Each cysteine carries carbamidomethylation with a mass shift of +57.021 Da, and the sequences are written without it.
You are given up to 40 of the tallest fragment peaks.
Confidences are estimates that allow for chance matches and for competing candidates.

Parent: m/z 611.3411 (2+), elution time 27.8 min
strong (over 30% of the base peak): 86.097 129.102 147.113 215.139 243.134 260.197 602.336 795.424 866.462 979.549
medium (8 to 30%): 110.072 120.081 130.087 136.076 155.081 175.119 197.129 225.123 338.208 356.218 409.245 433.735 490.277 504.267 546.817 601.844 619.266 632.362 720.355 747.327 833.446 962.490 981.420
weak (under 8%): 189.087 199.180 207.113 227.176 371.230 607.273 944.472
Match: ELLAYKDEIK - 99%
Chemical formula: C56H92N12O18; Bonds covered: 9 of 9; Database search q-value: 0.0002; Organism: Psylliodes chrysocephalus; Measured neutral mass: 1220.668 Da; Stretches of unproven order: none
What each peak is: 147.113 (y(1)), 260.197 (y(2)), 504.267 (y(4)), 632.362 (y(5)), 795.424 (y(6)), 866.462 (y(7)), 433.735 (y(7)^2+), 979.549 (y(8)), 490.277 (y(8)^2+), 546.817 (y(9)^2+), 243.134 (b(2)), 356.218 (b(3)), 833.446 (b(7)), 962.490 (b(8)), 129.102 (y(1)-18), 130.087 (y(1)-17), 371.230 (y(3)-18), 225.123 (b(2)-18), 338.208 (b(3)-18), 409.245 (b(4)-18), 944.472 (b(8)-18), 215.139 (a(2)), 602.336 (p-18^2+), 199.180 (int LL-28), 227.176 (int LL), 86.097 (imm(L/I)), 136.076 (imm(Y))

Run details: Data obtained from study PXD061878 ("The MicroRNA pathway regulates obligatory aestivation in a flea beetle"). Origin (species): Psylliodes chrysocephalus. Experimental condition: material: whole body, adult females (pool of 4). The peptides come from proteins digested with trypsin. The mass spectrometer used was Q Exactive, with HCD as the fragmentation method.